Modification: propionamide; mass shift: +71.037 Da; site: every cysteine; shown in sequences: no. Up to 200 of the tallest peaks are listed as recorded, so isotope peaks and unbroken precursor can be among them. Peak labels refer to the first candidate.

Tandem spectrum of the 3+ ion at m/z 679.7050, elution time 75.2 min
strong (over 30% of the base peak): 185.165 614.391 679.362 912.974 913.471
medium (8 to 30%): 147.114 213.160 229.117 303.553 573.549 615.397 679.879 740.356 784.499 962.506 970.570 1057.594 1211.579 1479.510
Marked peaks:
147.11 y(1)
185.17 a(2)
213.16 b(2)
614.39 y(6)
615.40 y(6) 13C
784.50 y(8)
912.97 y(17)^2
913.47 y(17)^2 13C
962.51 y(18)^2
970.57 y(9)
1057.59 y(10)
Interpretation: LVSSEDVLHSWAVPSLGLK (90%)
Modifications: none
Formula: C93H149N23O28
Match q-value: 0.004
Precursor neutral mass: 2036.093 Da
Residues the ladder does not order: S3-H9, A12-V13, P14-L18

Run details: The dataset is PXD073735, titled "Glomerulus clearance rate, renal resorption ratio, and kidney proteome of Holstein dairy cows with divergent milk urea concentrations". Sampled organism(s): Bos taurus. Experimental condition: strain: German Holstein; material: kidney cortex and medulla; medium: total mixed ration, 15% crude protein. Digestion protease: trypsin. Data acquired on Q Exactive HF.